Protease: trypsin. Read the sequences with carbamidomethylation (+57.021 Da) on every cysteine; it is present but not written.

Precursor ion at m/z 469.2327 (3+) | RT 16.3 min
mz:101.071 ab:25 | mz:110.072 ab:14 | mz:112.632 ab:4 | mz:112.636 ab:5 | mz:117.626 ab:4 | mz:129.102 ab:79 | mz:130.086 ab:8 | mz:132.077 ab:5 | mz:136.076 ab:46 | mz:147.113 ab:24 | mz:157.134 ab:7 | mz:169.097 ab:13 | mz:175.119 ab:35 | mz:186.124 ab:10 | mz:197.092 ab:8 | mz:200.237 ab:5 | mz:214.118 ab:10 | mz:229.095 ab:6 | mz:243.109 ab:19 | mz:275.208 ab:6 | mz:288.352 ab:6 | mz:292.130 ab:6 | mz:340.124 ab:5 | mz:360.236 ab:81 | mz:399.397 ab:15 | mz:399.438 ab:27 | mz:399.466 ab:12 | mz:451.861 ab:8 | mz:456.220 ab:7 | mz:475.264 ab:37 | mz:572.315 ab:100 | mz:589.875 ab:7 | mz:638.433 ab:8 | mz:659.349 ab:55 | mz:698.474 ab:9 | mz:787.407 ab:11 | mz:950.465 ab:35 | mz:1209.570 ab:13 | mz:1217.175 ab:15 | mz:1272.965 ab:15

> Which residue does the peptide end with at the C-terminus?
Arginine (R).

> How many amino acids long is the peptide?
Residue count: 12.

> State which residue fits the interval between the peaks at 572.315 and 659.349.
It works out to 87.034, which fits serine (S) (residue mass 87.032).

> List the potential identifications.
VNNQYQSPN(deam)GKR
Chance of being right: 99%

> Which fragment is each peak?
101.07 = immonium Q | 136.08 = immonium Y | 175.12 = y1 | 186.12 = a2 | 197.09 = b2-NH3 | 214.12 = b2 | 229.10 = int NN | 243.11 = int NQ | 292.13 = int QY | 360.24 = y3 | 456.22 = b4 | 475.26 = y4 | 572.32 = y5 | 659.35 = y6 | 787.41 = y7 | 950.47 = y8

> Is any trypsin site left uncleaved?
After K11; 1 in total.